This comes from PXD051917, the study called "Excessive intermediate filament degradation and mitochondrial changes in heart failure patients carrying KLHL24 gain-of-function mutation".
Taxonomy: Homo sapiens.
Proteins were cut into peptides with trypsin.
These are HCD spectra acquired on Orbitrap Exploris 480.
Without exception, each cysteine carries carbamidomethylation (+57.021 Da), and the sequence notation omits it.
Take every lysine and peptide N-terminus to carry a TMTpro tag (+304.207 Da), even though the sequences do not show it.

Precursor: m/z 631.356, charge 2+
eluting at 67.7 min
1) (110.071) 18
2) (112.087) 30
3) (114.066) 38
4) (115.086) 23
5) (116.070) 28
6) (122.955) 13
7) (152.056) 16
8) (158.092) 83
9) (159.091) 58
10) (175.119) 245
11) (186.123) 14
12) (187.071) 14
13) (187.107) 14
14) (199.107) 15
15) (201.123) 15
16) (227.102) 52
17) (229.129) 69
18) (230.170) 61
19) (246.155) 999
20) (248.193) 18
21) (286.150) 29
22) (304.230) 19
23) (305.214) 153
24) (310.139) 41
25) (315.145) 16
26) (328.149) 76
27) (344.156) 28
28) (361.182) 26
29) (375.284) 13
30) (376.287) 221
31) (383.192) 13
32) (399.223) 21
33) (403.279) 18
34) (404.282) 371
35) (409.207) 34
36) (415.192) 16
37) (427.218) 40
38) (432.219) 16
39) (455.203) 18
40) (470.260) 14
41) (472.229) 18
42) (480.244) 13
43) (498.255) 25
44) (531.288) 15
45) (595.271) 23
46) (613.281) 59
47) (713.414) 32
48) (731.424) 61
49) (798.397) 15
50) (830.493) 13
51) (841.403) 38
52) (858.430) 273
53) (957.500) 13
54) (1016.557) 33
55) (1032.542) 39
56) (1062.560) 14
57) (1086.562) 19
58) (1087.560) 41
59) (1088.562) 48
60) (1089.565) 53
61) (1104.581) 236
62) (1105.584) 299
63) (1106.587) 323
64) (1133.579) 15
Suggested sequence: VPETVADAR (confidence 0.99)
Modified residues: only the fixed ones
Elemental formula: C48[13C]7H93N13[15N]2O18
Theoretical neutral mass: 1260.6999 Da
Cleavages seen: 6 of 8
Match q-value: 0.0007
Source protein: Adrenodoxin, mitochondrial (FDX1, P10109)
Protein positions: 167-175
Organism: Homo sapiens
Measured neutral mass: 1260.697 Da
Order not fixed by the main ion series: P2-T4
What each peak is:
1) (110.071) 18 [?]
2) (112.087) 30 [Imm-R-NH3]
3) (114.066) 38 [?]
4) (115.086) 23 [?]
5) (116.070) 28 [?]
6) (122.955) 13 [?]
7) (152.056) 16 [?]
8) (158.092) 83 [y1-NH3]
9) (159.091) 58 [?]
10) (175.119) 245 [y1]
11) (186.123) 14 [?]
12) (187.071) 14 [int(AD)]
13) (187.107) 14 [?]
14) (199.107) 15 [int(PE-CO)]
15) (201.123) 15 [int(TV)]
16) (227.102) 52 [int(PE)]
17) (229.129) 69 [y2-NH3]
18) (230.170) 61 [?]
19) (246.155) 999 [y2]
20) (248.193) 18 [?]
21) (286.150) 29 [?]
22) (304.230) 19 [?]
23) (305.214) 153 [whole tag]
24) (310.139) 41 [int(PET-H2O)]
25) (315.145) 16 [?]
26) (328.149) 76 [int(PET)]
27) (344.156) 28 [y3-NH3]
28) (361.182) 26 [y3]
29) (375.284) 13 [?]
30) (376.287) 221 [a1]
31) (383.192) 13 [?]
32) (399.223) 21 [?]
33) (403.279) 18 [?]
34) (404.282) 371 [b1]
35) (409.207) 34 [?]
36) (415.192) 16 [y4-NH3]
37) (427.218) 40 [int(PETV)]
38) (432.219) 16 [y4]
39) (455.203) 18 [?]
40) (470.260) 14 [?]
41) (472.229) 18 [?]
42) (480.244) 13 [?]
43) (498.255) 25 [int(PETVA)]
44) (531.288) 15 [y5]
45) (595.271) 23 [?]
46) (613.281) 59 [int(PETVAD)]
47) (713.414) 32 [b4-H2O]
48) (731.424) 61 [b4]
49) (798.397) 15 [?]
50) (830.493) 13 [b5]
51) (841.403) 38 [y8-NH3]
52) (858.430) 273 [y8]
53) (957.500) 13 [?]
54) (1016.557) 33 [b7]
55) (1032.542) 39 [?]
56) (1062.560) 14 [?]
57) (1086.562) 19 [?]
58) (1087.560) 41 [?]
59) (1088.562) 48 [?]
60) (1089.565) 53 [?]
61) (1104.581) 236 [?]
62) (1105.584) 299 [?]
63) (1106.587) 323 [?]
64) (1133.579) 15 [?]